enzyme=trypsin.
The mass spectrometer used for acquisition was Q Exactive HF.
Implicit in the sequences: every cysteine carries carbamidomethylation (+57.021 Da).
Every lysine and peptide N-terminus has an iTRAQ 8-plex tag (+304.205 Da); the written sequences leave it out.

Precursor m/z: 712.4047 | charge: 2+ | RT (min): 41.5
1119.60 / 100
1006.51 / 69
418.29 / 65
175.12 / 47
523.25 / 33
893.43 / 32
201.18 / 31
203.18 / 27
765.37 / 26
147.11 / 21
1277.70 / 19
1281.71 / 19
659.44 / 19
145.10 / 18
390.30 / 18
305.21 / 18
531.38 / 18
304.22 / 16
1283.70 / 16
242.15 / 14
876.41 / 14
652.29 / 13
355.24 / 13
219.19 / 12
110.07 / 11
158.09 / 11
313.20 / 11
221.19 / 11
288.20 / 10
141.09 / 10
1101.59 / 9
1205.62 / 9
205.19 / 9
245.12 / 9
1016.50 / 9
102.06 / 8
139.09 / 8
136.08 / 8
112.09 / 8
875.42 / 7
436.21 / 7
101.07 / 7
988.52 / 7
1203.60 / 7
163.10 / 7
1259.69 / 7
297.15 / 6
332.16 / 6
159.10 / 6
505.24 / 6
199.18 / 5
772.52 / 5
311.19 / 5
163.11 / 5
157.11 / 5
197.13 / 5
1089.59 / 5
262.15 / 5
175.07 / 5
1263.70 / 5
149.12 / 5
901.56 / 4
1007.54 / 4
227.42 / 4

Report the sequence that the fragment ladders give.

At charge 2+, a precursor m/z of 712.4047 gives a neutral mass of 1422.795 Da.

y-ion series, C-terminus onward, starting at 19.018 (water plus a proton):
y1 175.12: +156.10 = R
y2 262.15: +87.03 = S
y4 436.21: +174.06 = possibly S + S
y5 523.25: +87.04 = S
y6 652.29: +129.04 = E
y7 765.37: +113.08 = L/I
y8 893.43: +128.06 = Q
y9 1006.51: +113.08 = L/I
From the final y ion to the whole peptide (MH+): 417.29 = L/I with the terminal +304.21

b ions, from the N-terminus, starting at a proton (1.007):
b1 418.29: +417.28 = L/I with the terminal +304.21
b2 531.38: +113.09 = L/I
b3 659.44: +128.06 = Q
b4 772.52: +113.08 = L/I
b5 901.56: +129.04 = E

So far the sequence reads LLQLES[174.06 Da]SR, with masses in place of the unread parts. Mass does not tell L from I, so L stands for either.

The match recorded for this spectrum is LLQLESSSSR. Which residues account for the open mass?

Gap 174.06 -> SS (174.064)
Peptide mass: 1422.799 Da (calculated).

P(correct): 0.99
Fragment assignments: 101.07 [immonium Q], 102.06 [immonium E], 112.09 [immonium R-NH3], 157.11 [y1-H2O], 158.09 [y1-NH3], 175.07 [SS internal], 175.12 [y1], 242.15 [LQ internal], 245.12 [y2-NH3], 262.15 [y2], 332.16 [y3-NH3], 355.24 [LQL internal], 390.30 [a1], 418.29 [b1], 436.21 [y4], 505.24 [y5-H2O], 523.25 [y5], 531.38 [b2], 652.29 [y6], 659.44 [b3], 765.37 [y7], 772.52 [b4], 875.42 [y8-H2O], 876.41 [y8-NH3], 893.43 [y8], 901.56 [b5], 988.52 [y9-H2O], 1006.51 [y9]